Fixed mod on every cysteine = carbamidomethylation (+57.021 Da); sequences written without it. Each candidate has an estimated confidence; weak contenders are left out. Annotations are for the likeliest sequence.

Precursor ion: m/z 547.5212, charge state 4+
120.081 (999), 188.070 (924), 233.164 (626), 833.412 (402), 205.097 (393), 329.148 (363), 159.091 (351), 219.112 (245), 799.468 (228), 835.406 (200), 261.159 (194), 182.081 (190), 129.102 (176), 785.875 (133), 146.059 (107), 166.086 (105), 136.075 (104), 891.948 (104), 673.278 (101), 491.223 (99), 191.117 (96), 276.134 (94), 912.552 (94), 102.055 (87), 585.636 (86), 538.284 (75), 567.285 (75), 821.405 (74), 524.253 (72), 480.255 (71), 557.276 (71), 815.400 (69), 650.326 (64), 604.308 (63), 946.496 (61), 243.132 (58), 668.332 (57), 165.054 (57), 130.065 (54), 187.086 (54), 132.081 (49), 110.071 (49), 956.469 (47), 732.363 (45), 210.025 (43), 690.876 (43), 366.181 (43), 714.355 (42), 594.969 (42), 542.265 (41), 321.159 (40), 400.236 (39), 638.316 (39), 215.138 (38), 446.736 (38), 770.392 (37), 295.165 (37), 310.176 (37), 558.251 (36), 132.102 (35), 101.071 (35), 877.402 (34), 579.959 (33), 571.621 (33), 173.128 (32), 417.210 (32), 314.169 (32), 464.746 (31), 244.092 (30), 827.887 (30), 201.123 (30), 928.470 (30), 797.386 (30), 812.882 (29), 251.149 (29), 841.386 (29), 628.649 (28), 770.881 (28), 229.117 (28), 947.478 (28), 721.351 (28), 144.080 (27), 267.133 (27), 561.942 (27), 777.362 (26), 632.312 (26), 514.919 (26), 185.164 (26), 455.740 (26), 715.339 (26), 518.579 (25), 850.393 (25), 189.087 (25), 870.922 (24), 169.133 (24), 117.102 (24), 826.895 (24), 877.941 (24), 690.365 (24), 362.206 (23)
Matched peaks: 205.097 is y1 +W, 276.134 is y2 +A, 244.092 is b3 +AGD, 558.251 is b6 +KAD, 673.278 is b7 +D, 721.351 is b13(2+), 785.875 is b14(2+) +E, 524.253 is b14(3+), 835.406 is b15(2+) +V, 557.276 is b15(3+), 891.948 is b16(2+) +L, 594.969 is b16(3+), 956.469 is b17(2+) +E, 187.086 is y1-H2O, 777.362 is b14-NH3(2+), 826.895 is b15-NH3(2+), 947.478 is b17-H2O(2+), 101.071 is a2, 314.169 is internal LEA, 102.055 is imm. E, 159.091 is imm. W
Matches:
- AGDKADDIQKRENEVLEAW, secure, 99%
Modified residues: none
Precursor error: -2.1 ppm
Explained intensity: 21%
Cleavages seen: 9 of 18
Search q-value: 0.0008
Species: Homo sapiens
Precursor neutral mass: 2186.056 Da

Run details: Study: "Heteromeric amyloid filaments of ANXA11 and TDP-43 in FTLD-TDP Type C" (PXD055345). Taxon: Homo sapiens. Sample conditions: material: prefrontal cortex, sarkosyl-insoluble filament extract; clinical group: FTLD-TDP type C; extract: sarkosyl-insoluble, chymotrypsin digest; fraction: 1. Protease for the digest: chymotrypsin. Precursors were fragmented using HCD; instrument: Q Exactive Plus.